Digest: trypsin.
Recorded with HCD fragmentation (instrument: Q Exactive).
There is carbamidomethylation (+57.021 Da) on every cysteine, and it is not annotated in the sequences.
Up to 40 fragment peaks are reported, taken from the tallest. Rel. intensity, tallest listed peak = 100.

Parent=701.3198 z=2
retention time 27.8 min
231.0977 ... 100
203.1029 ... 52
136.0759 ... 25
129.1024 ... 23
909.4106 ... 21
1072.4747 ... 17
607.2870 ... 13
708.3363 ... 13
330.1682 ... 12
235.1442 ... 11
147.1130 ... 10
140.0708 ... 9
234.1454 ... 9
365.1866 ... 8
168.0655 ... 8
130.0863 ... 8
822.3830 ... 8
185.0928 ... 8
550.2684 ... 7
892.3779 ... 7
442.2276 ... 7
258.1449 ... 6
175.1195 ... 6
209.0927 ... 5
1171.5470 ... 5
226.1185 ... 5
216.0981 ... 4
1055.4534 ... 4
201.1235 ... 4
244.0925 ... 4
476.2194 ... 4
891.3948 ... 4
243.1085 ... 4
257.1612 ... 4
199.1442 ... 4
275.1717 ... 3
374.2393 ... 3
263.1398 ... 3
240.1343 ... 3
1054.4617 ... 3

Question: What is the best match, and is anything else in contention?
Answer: {"TEVYSNTGGQMSK": "99%"}

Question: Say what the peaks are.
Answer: 129.1024: y1-H2O; 130.0863: y1-NH3; 136.0759: immonium Y; 147.1130: y1; 203.1029: a2; 216.0981: NT internal; 231.0977: b2; 234.1454: y2; 235.1442: VY-CO internal; 243.1085: GGQ internal; 263.1398: VY internal; 330.1682: b3; 365.1866: y3; 476.2194: y4-NH3; 550.2684: y5; 607.2870: y6; 708.3363: y7; 822.3830: y8; 891.3948: b9-H2O; 892.3779: b9-NH3; 1054.4617: y10-H2O; 1055.4534: y10-NH3; 1072.4747: y10; 1171.5470: y11